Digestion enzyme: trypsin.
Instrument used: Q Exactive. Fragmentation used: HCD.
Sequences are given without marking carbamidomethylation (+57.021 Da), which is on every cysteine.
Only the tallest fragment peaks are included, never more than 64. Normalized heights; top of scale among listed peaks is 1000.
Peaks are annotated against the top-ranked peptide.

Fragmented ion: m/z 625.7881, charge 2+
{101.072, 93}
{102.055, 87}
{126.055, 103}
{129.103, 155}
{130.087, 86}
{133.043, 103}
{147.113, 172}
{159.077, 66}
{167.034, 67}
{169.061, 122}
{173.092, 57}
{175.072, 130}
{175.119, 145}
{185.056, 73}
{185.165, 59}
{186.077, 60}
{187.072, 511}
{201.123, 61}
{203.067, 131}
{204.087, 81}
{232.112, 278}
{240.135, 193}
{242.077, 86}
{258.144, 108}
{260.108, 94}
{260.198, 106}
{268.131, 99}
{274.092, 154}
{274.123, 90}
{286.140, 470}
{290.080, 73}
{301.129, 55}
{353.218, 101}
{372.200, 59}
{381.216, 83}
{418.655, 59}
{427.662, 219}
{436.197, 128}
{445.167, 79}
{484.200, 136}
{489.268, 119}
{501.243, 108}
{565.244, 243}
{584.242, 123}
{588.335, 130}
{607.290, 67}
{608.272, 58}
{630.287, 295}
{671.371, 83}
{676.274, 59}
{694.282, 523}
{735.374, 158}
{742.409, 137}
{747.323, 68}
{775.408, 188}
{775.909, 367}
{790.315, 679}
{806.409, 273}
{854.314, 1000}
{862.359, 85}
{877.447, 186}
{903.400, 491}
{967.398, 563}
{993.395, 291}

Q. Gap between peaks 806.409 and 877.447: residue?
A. The residue mass of alanine (A) is 71.037, which matches the gap of 71.038.

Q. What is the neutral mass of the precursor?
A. 1249.562 Da, from (m/z − 1.00728) × 2.

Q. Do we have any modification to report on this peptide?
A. Yes: oxidation on M7.

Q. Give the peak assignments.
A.
806.409 → y7
877.447 → y8
147.113 → y1
735.374 → y6
129.103 → y1-H2O
742.409 → y7-CH4SO
203.067 → b2
588.335 → y5
175.072 → a2
489.268 → y4
260.198 → y2
242.077 → b3-H2O
130.087 → y1-NH3
671.371 → y6-CH4SO
445.167 → b5
185.056 → b2-H2O

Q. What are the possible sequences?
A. DSGNAAM[Oxidation]VNDLK
Reliability: confident
Runners-up: -
Likely interfering peptide: EGVLCEENM[Oxidation]R (2+, m/z 626.77): y1 175.119, b2 187.072, b3 286.140, y3 436.197, y4 565.244, y5 694.282, y6 854.314, y7 967.398